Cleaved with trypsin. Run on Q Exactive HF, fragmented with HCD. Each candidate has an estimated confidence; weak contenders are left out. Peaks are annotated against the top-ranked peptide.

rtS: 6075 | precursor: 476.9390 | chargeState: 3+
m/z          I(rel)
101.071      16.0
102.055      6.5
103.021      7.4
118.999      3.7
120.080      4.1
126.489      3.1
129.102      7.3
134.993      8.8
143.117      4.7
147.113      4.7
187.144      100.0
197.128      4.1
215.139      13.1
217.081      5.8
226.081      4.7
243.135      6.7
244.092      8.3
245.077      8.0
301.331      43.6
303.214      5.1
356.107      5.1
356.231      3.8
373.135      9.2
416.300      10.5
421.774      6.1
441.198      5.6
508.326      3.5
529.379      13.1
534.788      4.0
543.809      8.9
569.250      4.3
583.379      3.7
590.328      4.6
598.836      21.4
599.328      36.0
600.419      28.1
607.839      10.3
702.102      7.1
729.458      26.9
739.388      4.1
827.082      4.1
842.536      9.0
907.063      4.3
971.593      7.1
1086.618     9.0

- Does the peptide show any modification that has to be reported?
  No, none.

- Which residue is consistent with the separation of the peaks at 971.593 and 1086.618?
  Observed difference: 115.025. Matching residue: aspartate (D). Residue mass: 115.027.

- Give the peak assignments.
  147.113 (y1 +K), 303.214 (y2 +R), 416.300 (y3 +L), 529.379 (y4 +I), 600.419 (y5 +A), 729.458 (y6 +E), 842.536 (y7 +I), 421.774 (y7++), 971.593 (y8 +E), 1086.618 (y9 +D), 543.809 (y9++), 607.839 (y10++ +Q), 215.139 (b2 +TL), 129.102 (y1-H2O), 356.231 (y6-H2O++), 598.836 (y10-H2O++), 599.328 (y10-NH3++), 197.128 (b2-H2O), 441.198 (b4-NH3), 569.250 (b5-H2O), 187.144 (a2), 217.081 (DE-CO internal), 243.135 (EI internal), 244.092 (QD internal), 245.077 (DE internal), 373.135 (QDE internal), 101.071 (imm(Q)), 102.055 (imm(E))

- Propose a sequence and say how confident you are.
  TLQDEIEAILRK
Est. probability: 99%
Runners-up: none in contention